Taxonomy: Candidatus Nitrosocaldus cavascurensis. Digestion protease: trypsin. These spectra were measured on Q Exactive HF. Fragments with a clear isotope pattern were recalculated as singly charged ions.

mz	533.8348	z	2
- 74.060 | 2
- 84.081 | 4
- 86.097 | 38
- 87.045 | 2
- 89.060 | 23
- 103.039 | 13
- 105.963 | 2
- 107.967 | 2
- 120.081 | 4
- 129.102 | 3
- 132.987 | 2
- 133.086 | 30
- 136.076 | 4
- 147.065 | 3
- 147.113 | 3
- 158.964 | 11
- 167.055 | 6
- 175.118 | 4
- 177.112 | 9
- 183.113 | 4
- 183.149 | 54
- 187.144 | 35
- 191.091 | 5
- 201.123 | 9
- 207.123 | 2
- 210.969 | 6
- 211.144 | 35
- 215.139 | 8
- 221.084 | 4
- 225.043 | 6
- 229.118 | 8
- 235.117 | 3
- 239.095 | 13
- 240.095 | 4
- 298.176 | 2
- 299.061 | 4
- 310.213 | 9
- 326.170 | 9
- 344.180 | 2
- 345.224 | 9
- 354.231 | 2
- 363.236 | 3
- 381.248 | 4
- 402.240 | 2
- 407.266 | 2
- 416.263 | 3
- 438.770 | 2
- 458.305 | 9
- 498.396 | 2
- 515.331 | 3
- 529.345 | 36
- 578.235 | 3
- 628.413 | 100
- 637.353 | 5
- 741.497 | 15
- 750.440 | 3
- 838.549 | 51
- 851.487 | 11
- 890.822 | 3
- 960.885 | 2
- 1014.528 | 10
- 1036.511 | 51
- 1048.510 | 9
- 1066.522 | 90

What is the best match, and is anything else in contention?
1. LDPIVALGRL	99%

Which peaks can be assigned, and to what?
| m/z | ion |
|---|---|
| 345.224 | y3 |
| 458.305 | y4 |
| 529.345 | y5 |
| 628.413 | y6 |
| 741.497 | y7 |
| 838.549 | y8 |
| 229.118 | b2 |
| 326.170 | b3 |
| 201.123 | a2 |
| 298.176 | a3 |
| 310.213 | PIV internal |
| 381.248 | PIVA internal |
| 86.097 | imm(L/I) |

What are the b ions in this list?
b2 and b3.

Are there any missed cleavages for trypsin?
1; cleavage was missed after R9.

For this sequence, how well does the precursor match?
Expected m/z 533.8346; deviation +0.4 ppm.